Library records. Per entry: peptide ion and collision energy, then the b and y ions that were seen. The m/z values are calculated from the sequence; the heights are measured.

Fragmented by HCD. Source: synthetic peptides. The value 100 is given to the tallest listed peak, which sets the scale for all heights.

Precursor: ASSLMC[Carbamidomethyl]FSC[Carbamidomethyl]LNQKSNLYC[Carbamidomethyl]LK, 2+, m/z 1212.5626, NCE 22
```text
  mz:420.228 ab:100 (y_3)
  mz:583.291 ab:97 (y_4)
  mz:1033.470 ab:94 (y_16(2+))
  mz:897.450 ab:92 (y_7)
  mz:967.950 ab:86 (y_15(2+))
  mz:1267.646 ab:79 (y_10)
  mz:1139.510 ab:66 (b_19(2+))
  mz:1627.793 ab:65 (y_13)
  mz:1540.761 ab:55 (y_12)
  mz:810.418 ab:47 (y_6)
  mz:1025.545 ab:47 (y_8)
  mz:1380.730 ab:43 (y_11)
  mz:1133.528 ab:41 (y_18(2+))
  mz:1082.968 ab:39 (b_18(2+))
  mz:1399.580 ab:37 (b_12)
  mz:1841.834 ab:36 (b_16)
  mz:797.332 ab:33 (b_7)
  mz:1002.952 ab:33 (b_17(2+))
  mz:1153.603 ab:30 (y_9)
  mz:1934.892 ab:29 (y_15)
  mz:1157.479 ab:28 (b_10)
  mz:696.375 ab:27 (y_5)
  mz:1614.707 ab:26 (b_14)
  mz:359.193 ab:24 (b_4)
  mz:1177.044 ab:24 (y_19(2+))
  mz:1090.012 ab:23 (y_17(2+))
  mz:1271.522 ab:19 (b_11)
```

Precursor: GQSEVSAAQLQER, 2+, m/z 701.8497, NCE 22
```text
  mz:902.469 ab:100 (y_8)
  mz:744.400 ab:44 (y_6)
  mz:1001.537 ab:32 (y_9)
  mz:815.437 ab:28 (y_7)
  mz:1217.612 ab:28 (y_11)
  mz:673.363 ab:27 (y_5)
  mz:501.230 ab:25 (b_5)
  mz:186.087 ab:23 (b_2)
  mz:545.304 ab:21 (y_4)
  mz:432.220 ab:16 (y_3)
  mz:609.310 ab:16 (y_11(2+))
  mz:402.162 ab:14 (b_4)
  mz:304.162 ab:11 (y_2)
  mz:659.299 ab:11 (b_7)
  mz:1130.580 ab:11 (y_10)
  mz:273.119 ab:10 (b_3)
  mz:588.262 ab:9 (b_6)
  mz:730.337 ab:9 (b_8)
  mz:858.395 ab:7 (b_9)
  mz:175.119 ab:6 (y_1)
  mz:971.479 ab:6 (b_10)
  mz:1099.538 ab:2 (b_11)
  mz:1228.580 ab:2 (b_12)
  mz:565.794 ab:1 (y_10(2+))
```

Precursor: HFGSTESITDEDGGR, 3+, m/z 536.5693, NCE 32
```text
  mz:749.306 ab:100 (y_7)
  mz:746.310 ab:48 (b_7)
  mz:648.258 ab:46 (y_6)
  mz:533.231 ab:40 (y_5)
  mz:289.162 ab:34 (y_3)
  mz:659.278 ab:26 (b_6)
  mz:404.189 ab:20 (y_4)
  mz:285.135 ab:17 (b_2)
  mz:530.236 ab:8 (b_5)
  mz:859.394 ab:8 (b_8)
  mz:862.390 ab:7 (y_8)
  mz:175.119 ab:6 (y_1)
  mz:480.725 ab:6 (b_9(2+))
  mz:949.422 ab:6 (y_9)
  mz:375.157 ab:5 (y_7(2+))
  mz:660.273 ab:5 (b_12(2+))
  mz:373.659 ab:4 (b_7(2+))
  mz:232.140 ab:2 (y_2)
  mz:342.156 ab:2 (b_3)
  mz:429.188 ab:2 (b_4)
  mz:430.201 ab:2 (b_8(2+))
```

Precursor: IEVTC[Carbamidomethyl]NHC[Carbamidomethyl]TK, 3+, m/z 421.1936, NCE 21
```text
  mz:510.223 ab:100 (y_8(2+))
  mz:574.745 ab:72 (y_9(2+))
  mz:460.689 ab:28 (y_7(2+))
  mz:243.134 ab:21 (b_2)
  mz:410.165 ab:5 (y_6(2+))
  mz:819.324 ab:4 (y_6)
  mz:920.371 ab:4 (y_7)
  mz:408.191 ab:3 (y_3)
  mz:545.250 ab:2 (y_4)
  mz:659.293 ab:2 (y_5)
  mz:147.113 ab:1 (y_1)
  mz:248.160 ab:1 (y_2)
```

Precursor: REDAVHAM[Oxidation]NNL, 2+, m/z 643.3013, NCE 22
```text
  mz:578.260 ab:100 (y_5)
  mz:577.754 ab:89 (b_10(2+))
  mz:571.283 ab:53 (b_5)
  mz:708.342 ab:42 (b_6)
  mz:715.319 ab:42 (y_6)
  mz:520.733 ab:27 (b_9(2+))
  mz:779.379 ab:26 (b_7)
  mz:507.223 ab:17 (y_4)
  mz:401.178 ab:15 (b_3)
  mz:360.188 ab:11 (y_3)
  mz:463.711 ab:11 (b_8(2+))
  mz:885.425 ab:11 (y_8)
  mz:926.415 ab:11 (b_8)
  mz:472.215 ab:9 (b_4)
```

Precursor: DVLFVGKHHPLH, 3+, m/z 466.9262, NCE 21
```text
  mz:592.838 ab:100 (y_10(2+))
  mz:536.296 ab:46 (y_9(2+))
  mz:215.103 ab:24 (b_2)
  mz:462.762 ab:19 (y_8(2+))
  mz:328.187 ab:9 (b_3)
  mz:413.228 ab:9 (y_7(2+))
  mz:156.077 ab:7 (y_1)
  mz:366.214 ab:4 (y_3)
  mz:622.351 ab:4 (b_11(2+))
  mz:252.140 ab:3 (y_4(2+))
  mz:475.255 ab:3 (b_4)
  mz:503.272 ab:3 (y_4)
  mz:517.283 ab:1 (b_9(2+))
```

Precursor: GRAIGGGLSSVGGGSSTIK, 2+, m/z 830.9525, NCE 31
```text
  mz:147.113 ab:100 (y_1)
  mz:955.532 ab:94 (b_11)
  mz:706.373 ab:62 (y_8)
  mz:769.432 ab:56 (b_9)
  mz:260.197 ab:53 (y_2)
  mz:856.464 ab:53 (b_10)
  mz:1401.708 ab:47 (b_17)
  mz:1012.553 ab:38 (b_12)
  mz:361.245 ab:32 (y_3)
  mz:1069.575 ab:32 (b_13)
  mz:1126.596 ab:29 (b_14)
  mz:1514.792 ab:29 (b_18)
  mz:892.473 ab:26 (y_10)
  mz:1300.660 ab:26 (b_16)
  mz:448.277 ab:24 (y_4)
  mz:607.318 ab:24 (b_15(2+))
  mz:1213.628 ab:24 (b_15)
  mz:535.309 ab:21 (y_5)
  mz:563.802 ab:21 (b_14(2+))
  mz:649.352 ab:21 (y_7)
  mz:805.441 ab:15 (y_9)
  mz:757.900 ab:12 (b_18(2+))
  mz:592.330 ab:9 (y_6)
```

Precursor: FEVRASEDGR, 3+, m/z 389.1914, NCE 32
```text
  mz:232.140 ab:100 (y_2)
  mz:445.228 ab:87 (y_8(2+))
  mz:509.749 ab:76 (y_9(2+))
  mz:634.279 ab:21 (y_6)
  mz:347.167 ab:12 (y_3)
  mz:563.242 ab:12 (y_5)
  mz:175.119 ab:10 (y_1)
  mz:395.694 ab:6 (y_7(2+))
  mz:277.118 ab:5 (b_2)
  mz:476.210 ab:4 (y_4)
  mz:690.357 ab:1 (b_6)
```

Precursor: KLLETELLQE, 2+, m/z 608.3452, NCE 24
```text
  mz:940.571 ab:100 (b_8)
  mz:827.487 ab:79 (b_7)
  mz:276.119 ab:47 (y_2)
  mz:148.060 ab:31 (y_1)
  mz:1068.630 ab:31 (b_9)
  mz:714.403 ab:19 (b_6)
  mz:470.789 ab:12 (b_8(2+))
  mz:484.313 ab:11 (b_4)
  mz:389.203 ab:10 (y_3)
  mz:414.247 ab:9 (b_7(2+))
  mz:534.819 ab:9 (b_9(2+))
  mz:355.270 ab:6 (b_3)
  mz:585.361 ab:5 (b_5)
  mz:242.186 ab:3 (b_2)
  mz:631.330 ab:3 (y_5)
  mz:732.377 ab:3 (y_6)
  mz:502.287 ab:2 (y_4)
```